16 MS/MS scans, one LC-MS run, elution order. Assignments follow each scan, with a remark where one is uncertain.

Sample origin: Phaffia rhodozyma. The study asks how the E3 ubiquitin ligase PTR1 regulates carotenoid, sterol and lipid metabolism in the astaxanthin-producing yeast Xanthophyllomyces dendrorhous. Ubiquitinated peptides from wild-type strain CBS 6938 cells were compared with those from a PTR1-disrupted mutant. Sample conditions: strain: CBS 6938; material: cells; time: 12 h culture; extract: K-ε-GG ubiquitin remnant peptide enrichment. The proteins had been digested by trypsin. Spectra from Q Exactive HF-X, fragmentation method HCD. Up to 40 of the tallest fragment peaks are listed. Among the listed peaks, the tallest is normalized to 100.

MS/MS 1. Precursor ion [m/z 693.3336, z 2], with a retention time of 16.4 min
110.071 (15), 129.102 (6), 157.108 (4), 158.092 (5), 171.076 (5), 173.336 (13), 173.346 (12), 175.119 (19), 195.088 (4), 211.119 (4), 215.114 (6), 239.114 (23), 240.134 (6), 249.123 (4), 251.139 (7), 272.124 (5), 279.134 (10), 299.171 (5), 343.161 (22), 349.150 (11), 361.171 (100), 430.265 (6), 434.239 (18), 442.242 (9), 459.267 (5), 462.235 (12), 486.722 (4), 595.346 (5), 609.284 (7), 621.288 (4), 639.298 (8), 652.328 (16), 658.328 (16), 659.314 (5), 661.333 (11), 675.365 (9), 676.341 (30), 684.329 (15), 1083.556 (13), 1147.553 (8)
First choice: HTGPGTLSM(+15.99)ANAGR [0.60]
Neutral mass: 1384.653 Da
Fragment ions: 110.07 -> Imm-H; 157.11 -> y(1)-H2O; 158.09 -> y(1)-NH3; 175.12 -> y(1); 211.12 -> a(2); 215.11 -> y(2)-NH3; 239.11 -> b(2); 658.33 -> y(7)-CH4SO; 661.33 -> p-CH4SO++; 684.33 -> p-H2O++; 1083.56 -> y(12)-CH4SO; 1147.55 -> y(12)

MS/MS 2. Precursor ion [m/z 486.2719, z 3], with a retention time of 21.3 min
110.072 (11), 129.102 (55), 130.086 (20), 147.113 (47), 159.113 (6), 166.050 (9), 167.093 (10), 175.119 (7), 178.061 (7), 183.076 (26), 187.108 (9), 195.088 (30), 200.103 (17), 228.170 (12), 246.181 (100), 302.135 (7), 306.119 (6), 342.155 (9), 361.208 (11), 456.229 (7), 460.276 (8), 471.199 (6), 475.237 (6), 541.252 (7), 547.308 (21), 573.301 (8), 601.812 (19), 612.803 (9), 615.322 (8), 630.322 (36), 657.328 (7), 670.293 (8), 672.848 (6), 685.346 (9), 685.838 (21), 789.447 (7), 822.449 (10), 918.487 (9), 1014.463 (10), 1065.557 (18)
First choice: VKGGGHVSQVYAVR [0.60]
Neutral mass: 1455.794 Da
Fragment ions: 110.07 -> Imm-H; 175.12 -> y(1); 228.17 -> b(2); 615.32 -> y(12)++; 822.45 -> y(7)

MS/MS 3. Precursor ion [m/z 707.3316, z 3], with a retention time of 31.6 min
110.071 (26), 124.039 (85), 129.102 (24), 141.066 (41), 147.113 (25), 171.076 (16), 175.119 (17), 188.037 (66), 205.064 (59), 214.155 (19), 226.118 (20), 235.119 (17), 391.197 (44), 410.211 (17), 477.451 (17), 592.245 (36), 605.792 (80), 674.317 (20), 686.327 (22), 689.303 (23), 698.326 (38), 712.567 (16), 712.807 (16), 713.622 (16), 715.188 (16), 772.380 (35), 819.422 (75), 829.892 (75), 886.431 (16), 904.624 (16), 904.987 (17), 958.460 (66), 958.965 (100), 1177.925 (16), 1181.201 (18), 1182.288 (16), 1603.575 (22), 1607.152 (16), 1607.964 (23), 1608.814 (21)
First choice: GM(+15.99)GSIDAMEHQKPSASSSGVK [0.90]
Calculated mass: 2118.9674 Da
Intensity explained: 43%
Cleavages seen: 6 of 20
Neutral mass: 2118.973 Da
Fragment ions: 110.07 -> Imm-H; 129.10 -> y(1)-H2O; 141.07 -> b(2)-CH4SO; 147.11 -> y(1); 205.06 -> b(2); 410.21 -> y(9)++; 772.38 -> y(15)++; 819.42 -> y(9); 829.89 -> y(16)++; 886.43 -> y(17)++; 958.46 -> y(19)++; 958.97 -> y(19)++ iso1

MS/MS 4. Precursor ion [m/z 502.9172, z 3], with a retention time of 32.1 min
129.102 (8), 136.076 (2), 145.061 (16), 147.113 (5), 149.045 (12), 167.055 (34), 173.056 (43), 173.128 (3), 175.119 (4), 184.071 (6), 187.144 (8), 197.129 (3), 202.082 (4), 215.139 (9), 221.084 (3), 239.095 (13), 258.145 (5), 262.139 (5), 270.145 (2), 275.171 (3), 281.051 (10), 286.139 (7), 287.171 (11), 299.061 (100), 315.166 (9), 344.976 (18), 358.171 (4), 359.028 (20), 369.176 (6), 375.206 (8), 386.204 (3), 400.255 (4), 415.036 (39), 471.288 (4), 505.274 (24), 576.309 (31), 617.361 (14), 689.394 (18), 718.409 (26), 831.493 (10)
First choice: ITGGNDK(+114.04)QGFPMK [0.90]
Calculated mass: 1505.7297 Da
Intensity explained: 7%
Cleavages seen: 3 of 12
Neutral mass: 1505.730 Da
Fragment ions: 129.10 -> y(1)-H2O; 147.11 -> y(1); 187.14 -> a(2); 197.13 -> b(2)-H2O; 215.14 -> b(2); 375.21 -> y(3)

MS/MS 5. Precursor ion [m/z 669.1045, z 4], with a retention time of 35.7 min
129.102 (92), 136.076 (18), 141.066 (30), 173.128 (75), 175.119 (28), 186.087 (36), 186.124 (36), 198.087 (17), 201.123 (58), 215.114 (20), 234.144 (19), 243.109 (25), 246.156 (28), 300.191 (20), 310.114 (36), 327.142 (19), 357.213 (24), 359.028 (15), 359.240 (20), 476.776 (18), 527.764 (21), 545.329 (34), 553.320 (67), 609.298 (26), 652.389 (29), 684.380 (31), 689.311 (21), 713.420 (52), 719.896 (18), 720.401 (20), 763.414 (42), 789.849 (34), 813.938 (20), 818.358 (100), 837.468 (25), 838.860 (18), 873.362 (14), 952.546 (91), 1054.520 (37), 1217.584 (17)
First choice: SLVKPSSSSSSTSATEGKPAAPAPTISK [0.90]
Calculated mass: 2672.3869 Da
Intensity explained: 50%
Cleavages seen: 10 of 27
Neutral mass: 2672.389 Da
Fragment ions: 129.10 -> y(1)-H2O; 173.13 -> a(2); 186.12 -> internal GK; 201.12 -> b(2); 234.14 -> y(2); 300.19 -> b(3); 357.21 -> y(7)++; 476.78 -> y(10)++; 545.33 -> y(5); 609.30 -> b(13)-H2O++; 684.38 -> y(14)++; 713.42 -> y(7); 719.90 -> y(15)++; 720.40 -> y(15)++ iso1; 763.41 -> y(16)++; 813.94 -> y(17)++; 952.55 -> y(10)

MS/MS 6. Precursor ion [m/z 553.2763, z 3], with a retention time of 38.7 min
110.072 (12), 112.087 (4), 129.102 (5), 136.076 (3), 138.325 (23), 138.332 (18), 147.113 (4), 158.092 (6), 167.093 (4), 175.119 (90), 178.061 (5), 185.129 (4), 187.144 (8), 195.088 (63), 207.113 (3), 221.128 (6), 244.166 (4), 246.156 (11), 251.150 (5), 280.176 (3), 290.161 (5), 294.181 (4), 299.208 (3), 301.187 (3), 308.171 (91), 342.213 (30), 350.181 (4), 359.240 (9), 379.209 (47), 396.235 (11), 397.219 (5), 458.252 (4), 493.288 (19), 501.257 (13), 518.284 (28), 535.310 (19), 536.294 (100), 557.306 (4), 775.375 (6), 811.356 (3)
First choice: HDRPYTLSMANAGPK [0.90]
Calculated mass: 1656.8042 Da
Intensity explained: 7%
Cleavages seen: 5 of 14
Neutral mass: 1656.807 Da
Fragment ions: 110.07 -> Imm-H; 112.09 -> Imm-R-NH3; 129.10 -> y(1)-H2O; 136.08 -> Imm-Y; 147.11 -> y(1); 244.17 -> y(2); 301.19 -> y(3); 557.31 -> y(6); 775.38 -> y(8)

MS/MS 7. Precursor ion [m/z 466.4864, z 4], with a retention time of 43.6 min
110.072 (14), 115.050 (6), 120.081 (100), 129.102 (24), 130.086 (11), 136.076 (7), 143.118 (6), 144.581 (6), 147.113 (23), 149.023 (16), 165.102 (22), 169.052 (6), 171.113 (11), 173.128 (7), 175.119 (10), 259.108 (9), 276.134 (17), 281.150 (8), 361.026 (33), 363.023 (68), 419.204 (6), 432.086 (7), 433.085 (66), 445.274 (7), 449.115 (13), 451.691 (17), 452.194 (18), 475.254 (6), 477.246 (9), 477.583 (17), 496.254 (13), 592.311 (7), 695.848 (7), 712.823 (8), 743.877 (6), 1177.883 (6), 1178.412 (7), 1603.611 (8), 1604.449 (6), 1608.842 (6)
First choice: FQTPAEK(+114.04)HAFM(+15.99)GQLK [0.90]
Calculated mass: 1861.9145 Da
Intensity explained: 36%
Cleavages seen: 5 of 14
Neutral mass: 1861.916 Da
Fragment ions: 110.07 -> Imm-H; 120.08 -> Imm-F; 129.10 -> y(1)-H2O; 130.09 -> y(1)-NH3; 147.11 -> y(1); 259.11 -> b(2)-NH3; 276.13 -> b(2); 445.27 -> y(4); 496.25 -> y(12)+++; 592.31 -> y(5); 743.88 -> y(12)++

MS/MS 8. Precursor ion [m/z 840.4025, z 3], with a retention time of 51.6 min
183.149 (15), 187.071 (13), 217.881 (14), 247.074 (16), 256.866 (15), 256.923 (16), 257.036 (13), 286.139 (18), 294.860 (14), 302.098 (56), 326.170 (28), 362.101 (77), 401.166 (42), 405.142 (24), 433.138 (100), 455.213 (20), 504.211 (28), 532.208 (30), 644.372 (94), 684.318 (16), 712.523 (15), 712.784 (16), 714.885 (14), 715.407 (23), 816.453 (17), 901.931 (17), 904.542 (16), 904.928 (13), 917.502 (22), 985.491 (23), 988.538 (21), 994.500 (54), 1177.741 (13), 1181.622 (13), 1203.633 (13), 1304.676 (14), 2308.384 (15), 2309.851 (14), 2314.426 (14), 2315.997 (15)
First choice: MDDAVPIDESAATNTATTAPASK(+114.04)K [0.85]
Calculated mass: 2518.1857 Da
Intensity explained: 73%
Cleavages seen: 11 of 23
Neutral mass: 2518.186 Da
Fragment ions: 187.07 -> internal DA; 247.07 -> b(2); 286.14 -> internal DAV; 302.10 -> internal DDA; 326.17 -> internal PID; 362.10 -> b(3); 401.17 -> internal DDAV; 405.14 -> a(4); 433.14 -> b(4); 455.21 -> internal PIDE; 504.21 -> a(5); 532.21 -> b(5); 644.37 -> y(5); 715.41 -> y(6); 816.45 -> y(7); 917.50 -> y(8); 985.49 -> y(19)-H2O++; 988.54 -> y(9); 994.50 -> y(19)++; 1203.63 -> y(11); 1304.68 -> y(12)

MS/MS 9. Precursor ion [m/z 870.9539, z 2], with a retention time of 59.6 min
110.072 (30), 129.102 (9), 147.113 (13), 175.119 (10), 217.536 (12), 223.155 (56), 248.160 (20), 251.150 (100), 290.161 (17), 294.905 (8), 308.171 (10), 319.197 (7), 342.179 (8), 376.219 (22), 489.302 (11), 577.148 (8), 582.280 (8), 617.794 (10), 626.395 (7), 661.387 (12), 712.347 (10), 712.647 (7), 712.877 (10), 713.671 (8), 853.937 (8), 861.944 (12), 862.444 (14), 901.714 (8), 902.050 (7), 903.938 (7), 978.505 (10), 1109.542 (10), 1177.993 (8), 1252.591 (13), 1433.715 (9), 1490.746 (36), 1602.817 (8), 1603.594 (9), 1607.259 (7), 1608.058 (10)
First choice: HLGPVQMTTDTALGATK [0.99]
Calculated mass: 1739.8876 Da
Intensity explained: 73%
Cleavages seen: 10 of 16
Neutral mass: 1739.893 Da
Fragment ions: 110.07 -> Imm-H; 129.10 -> y(1)-H2O; 147.11 -> y(1); 223.16 -> a(2); 248.16 -> y(2); 251.15 -> b(2); 290.16 -> b(3)-H2O; 308.17 -> b(3); 319.20 -> y(3); 376.22 -> y(4); 489.30 -> y(5); 582.28 -> b(11)-H2O++; 617.79 -> b(12)-H2O++; 661.39 -> y(7); 861.94 -> p-H2O++; 862.44 -> p-NH3++; 978.51 -> y(10); 1109.54 -> y(11); 1252.59 -> b(12); 1433.72 -> y(14); 1490.75 -> y(15)

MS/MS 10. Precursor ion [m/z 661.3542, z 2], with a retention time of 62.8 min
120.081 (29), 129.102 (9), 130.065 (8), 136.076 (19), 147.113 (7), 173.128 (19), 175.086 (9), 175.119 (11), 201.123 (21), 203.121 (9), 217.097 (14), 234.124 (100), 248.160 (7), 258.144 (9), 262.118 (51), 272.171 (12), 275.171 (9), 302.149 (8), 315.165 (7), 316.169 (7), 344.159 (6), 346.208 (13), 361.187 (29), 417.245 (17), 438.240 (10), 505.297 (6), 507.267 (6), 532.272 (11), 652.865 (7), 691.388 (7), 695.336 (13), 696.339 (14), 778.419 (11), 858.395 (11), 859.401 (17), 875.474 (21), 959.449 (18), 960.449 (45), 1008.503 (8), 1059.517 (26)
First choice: SLIENM(+15.99)ITGVTK [0.90]
Calculated mass: 1320.6959 Da
Intensity explained: 12%
Cleavages seen: 5 of 11
Neutral mass: 1320.694 Da
Fragment ions: 129.10 -> y(1)-H2O; 147.11 -> y(1); 173.13 -> a(2); 201.12 -> b(2); 248.16 -> y(2); 505.30 -> y(5); 1008.50 -> y(9)
Another precursor seems to contribute: NFVTYYDAAQK, charge 2, m/z 660.32; its peaks: 262.12 -> b(2); 275.17 -> y(2); 346.21 -> y(3); 361.19 -> b(3); 417.25 -> y(4); 532.27 -> y(5); 695.34 -> y(6); 858.40 -> y(7); 959.45 -> y(8)

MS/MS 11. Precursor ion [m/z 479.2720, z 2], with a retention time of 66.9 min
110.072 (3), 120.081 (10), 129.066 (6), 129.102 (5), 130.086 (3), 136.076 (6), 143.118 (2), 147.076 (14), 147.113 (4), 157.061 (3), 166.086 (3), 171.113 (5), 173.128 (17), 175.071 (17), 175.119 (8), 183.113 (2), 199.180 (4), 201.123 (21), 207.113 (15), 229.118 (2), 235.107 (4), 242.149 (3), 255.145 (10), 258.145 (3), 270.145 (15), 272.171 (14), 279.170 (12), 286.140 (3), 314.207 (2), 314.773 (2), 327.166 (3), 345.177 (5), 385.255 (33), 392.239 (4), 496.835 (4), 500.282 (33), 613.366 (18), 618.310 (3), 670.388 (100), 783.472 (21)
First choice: SSLGLDLPR [0.99]
Calculated mass: 956.5291 Da
Intensity explained: 80%
Cleavages seen: 7 of 8
Neutral mass: 956.529 Da
Fragment ions: 143.12 -> internal LG-CO; 147.08 -> a(2); 157.06 -> b(2)-H2O; 171.11 -> internal LG; 173.13 -> internal SL-CO; 175.07 -> b(2); 175.12 -> y(1); 183.11 -> internal SL-H2O; 201.12 -> internal SL; 229.12 -> internal LD; 255.15 -> y(2)-NH3; 258.15 -> internal SLG; 270.15 -> b(3)-H2O; 272.17 -> y(2); 286.14 -> internal GLD; 327.17 -> b(4)-H2O; 345.18 -> b(4); 385.26 -> y(3); 392.24 -> y(7)++; 500.28 -> y(4); 613.37 -> y(5); 670.39 -> y(6); 783.47 -> y(7)

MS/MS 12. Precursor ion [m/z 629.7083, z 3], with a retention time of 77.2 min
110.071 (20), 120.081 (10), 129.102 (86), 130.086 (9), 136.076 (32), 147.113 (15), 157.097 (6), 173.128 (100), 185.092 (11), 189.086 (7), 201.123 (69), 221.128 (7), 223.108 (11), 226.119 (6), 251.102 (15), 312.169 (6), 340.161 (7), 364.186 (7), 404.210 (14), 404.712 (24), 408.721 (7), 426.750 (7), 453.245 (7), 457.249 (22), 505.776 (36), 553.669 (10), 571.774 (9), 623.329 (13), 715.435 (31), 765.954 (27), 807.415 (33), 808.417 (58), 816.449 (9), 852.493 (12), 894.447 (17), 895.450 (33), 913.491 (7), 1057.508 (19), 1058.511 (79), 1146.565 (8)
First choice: DIKPQNLLIHPTTGVLK [0.90]
Calculated mass: 1886.0989 Da
Intensity explained: 33%
Cleavages seen: 5 of 16
Neutral mass: 1886.103 Da
Fragment ions: 110.07 -> Imm-H; 129.10 -> y(1)-H2O; 130.09 -> y(1)-NH3; 147.11 -> y(1); 201.12 -> a(2); 340.16 -> internal PQN; 426.75 -> y(8)++; 453.25 -> internal PQNL; 553.67 -> y(15)+++; 715.44 -> y(7); 765.95 -> y(14)++; 852.49 -> y(8)

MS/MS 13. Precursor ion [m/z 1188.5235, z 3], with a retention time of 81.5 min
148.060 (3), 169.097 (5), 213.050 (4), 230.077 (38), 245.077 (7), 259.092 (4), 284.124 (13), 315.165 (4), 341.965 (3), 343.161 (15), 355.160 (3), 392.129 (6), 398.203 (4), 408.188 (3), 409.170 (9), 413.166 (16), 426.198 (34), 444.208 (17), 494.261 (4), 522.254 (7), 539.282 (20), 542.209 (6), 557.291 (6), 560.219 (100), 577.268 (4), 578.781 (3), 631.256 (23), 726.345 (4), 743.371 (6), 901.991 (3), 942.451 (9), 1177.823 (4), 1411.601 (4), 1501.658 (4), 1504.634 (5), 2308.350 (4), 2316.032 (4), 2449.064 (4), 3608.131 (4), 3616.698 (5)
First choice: DNLTLWTSDMQENEAKGEPTK(+114.04)EETAAPADEE [0.90]
Calculated mass: 3562.5529 Da
Intensity explained: 80%
Cleavages seen: 10 of 30
Neutral mass: 3562.549 Da
Fragment ions: 148.06 -> y(1); 169.10 -> internal AP; 213.05 -> b(2)-NH3; 230.08 -> b(2); 245.08 -> internal DE; 259.09 -> y(2)-H2O; 284.12 -> internal GEP; 315.17 -> a(3); 343.16 -> b(3); 355.16 -> internal APAD; 392.13 -> y(3); 413.17 -> internal PADE; 426.20 -> b(4)-H2O; 444.21 -> b(4); 539.28 -> b(5)-H2O; 542.21 -> y(5)-H2O; 557.29 -> b(5); 560.22 -> y(5); 631.26 -> y(6); 726.35 -> b(6)-NH3; 743.37 -> b(6); 1501.66 -> y(13)

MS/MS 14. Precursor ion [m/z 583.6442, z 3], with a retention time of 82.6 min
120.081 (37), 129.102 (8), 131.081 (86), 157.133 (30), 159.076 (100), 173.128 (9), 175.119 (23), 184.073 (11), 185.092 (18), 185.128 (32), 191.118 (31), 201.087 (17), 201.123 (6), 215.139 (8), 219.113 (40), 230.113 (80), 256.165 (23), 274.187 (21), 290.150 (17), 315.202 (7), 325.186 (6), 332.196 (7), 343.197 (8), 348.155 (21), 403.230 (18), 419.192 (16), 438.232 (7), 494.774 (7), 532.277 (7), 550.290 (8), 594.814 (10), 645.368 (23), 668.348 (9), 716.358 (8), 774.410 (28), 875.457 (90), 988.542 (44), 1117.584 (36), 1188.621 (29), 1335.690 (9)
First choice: SAALAFAEITEK(+114.04)EVR [0.99]
Calculated mass: 1747.9105 Da
Intensity explained: 93%
Cleavages seen: 13 of 14
Neutral mass: 1747.911 Da
Fragment ions: 120.08 -> Imm-F; 131.08 -> a(2); 157.13 -> internal AL-CO; 159.08 -> b(2); 175.12 -> y(1); 185.13 -> internal AL; 191.12 -> internal AF-CO; 201.09 -> internal AE; 215.14 -> internal IT; 219.11 -> internal AF; 230.11 -> b(3); 256.17 -> internal AAL; 274.19 -> y(2); 290.15 -> internal AFA; 315.20 -> a(4); 325.19 -> b(4)-H2O; 332.20 -> internal LAF; 343.20 -> b(4); 348.16 -> internal FAE; 403.23 -> y(3); 419.19 -> internal AFAE; 438.23 -> y(6)++; 494.77 -> y(7)++; 550.29 -> y(8)-H2O++; 594.81 -> y(9)++; 645.37 -> y(4); 668.35 -> y(10)++; 774.41 -> y(5); 875.46 -> y(6); 988.54 -> y(7); 1117.58 -> y(8); 1188.62 -> y(9); 1335.69 -> y(10)

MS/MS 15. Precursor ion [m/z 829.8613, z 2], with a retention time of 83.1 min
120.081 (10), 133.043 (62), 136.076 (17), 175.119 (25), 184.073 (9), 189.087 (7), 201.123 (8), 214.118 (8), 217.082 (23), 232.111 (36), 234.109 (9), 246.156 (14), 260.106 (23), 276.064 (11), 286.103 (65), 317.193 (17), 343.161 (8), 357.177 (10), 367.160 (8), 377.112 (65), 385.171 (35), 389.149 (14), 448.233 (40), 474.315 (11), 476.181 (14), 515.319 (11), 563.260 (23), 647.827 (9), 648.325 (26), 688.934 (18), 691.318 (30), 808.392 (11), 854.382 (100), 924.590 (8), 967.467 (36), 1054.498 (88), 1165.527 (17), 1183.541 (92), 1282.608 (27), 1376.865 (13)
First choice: TDC(+57.02)VESLYQDMAAR [0.99]
Calculated mass: 1657.7076 Da
Intensity explained: 74%
Cleavages seen: 12 of 13
Neutral mass: 1657.708 Da
Fragment ions: 133.04 -> Imm-C(cam); 136.08 -> Imm-Y; 175.12 -> y(1); 189.09 -> a(2); 201.12 -> internal SL; 217.08 -> b(2); 232.11 -> internal C(+57.02)V-CO; 246.16 -> y(2); 260.11 -> internal C(+57.02)V; 276.06 -> internal DC(+57.02); 317.19 -> y(3); 377.11 -> b(3); 389.15 -> internal C(+57.02)VE; 448.23 -> y(4); 476.18 -> b(4); 563.26 -> y(5); 691.32 -> y(6); 854.38 -> y(7); 967.47 -> y(8); 1054.50 -> y(9); 1165.53 -> y(10)-H2O; 1183.54 -> y(10); 1282.61 -> y(11)

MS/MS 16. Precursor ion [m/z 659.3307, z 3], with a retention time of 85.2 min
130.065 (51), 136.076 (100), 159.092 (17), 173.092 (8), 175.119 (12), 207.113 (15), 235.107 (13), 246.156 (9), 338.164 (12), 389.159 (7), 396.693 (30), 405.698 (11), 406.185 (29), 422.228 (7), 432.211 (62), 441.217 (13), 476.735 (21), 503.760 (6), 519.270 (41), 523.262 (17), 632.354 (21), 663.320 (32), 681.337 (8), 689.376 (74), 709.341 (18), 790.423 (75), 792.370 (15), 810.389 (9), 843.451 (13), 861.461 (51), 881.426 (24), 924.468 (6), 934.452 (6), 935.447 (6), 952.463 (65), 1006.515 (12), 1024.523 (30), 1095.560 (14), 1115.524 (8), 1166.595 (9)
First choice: HGLTNWTAAYATGLLC(+57.02)AR [0.99]
Calculated mass: 1974.9734 Da
Intensity explained: 88%
Cleavages seen: 13 of 17
Neutral mass: 1974.970 Da
Fragment ions: 136.08 -> Imm-Y; 159.09 -> Imm-W; 173.09 -> internal TA; 175.12 -> y(1); 207.11 -> internal AY-CO; 235.11 -> internal AY; 246.16 -> y(2); 389.16 -> y(3)-NH3; 396.69 -> b(7)-H2O++; 405.70 -> b(7)++; 406.19 -> y(3); 422.23 -> y(8)-H2O++; 432.21 -> b(8)-H2O++; 441.22 -> b(8)++; 476.74 -> b(9)++; 503.76 -> y(9)-H2O++; 519.27 -> y(4); 523.26 -> b(5); 632.35 -> y(5); 689.38 -> y(6); 709.34 -> b(6); 790.42 -> y(7); 810.39 -> b(7); 843.45 -> y(8)-H2O; 861.46 -> y(8); 881.43 -> b(8); 924.47 -> a(9); 934.45 -> b(9)-H2O; 935.45 -> b(9)-H2O iso1; 952.46 -> b(9); 1006.52 -> y(9)-H2O; 1024.52 -> y(9); 1095.56 -> y(10); 1115.52 -> b(10); 1166.60 -> y(11)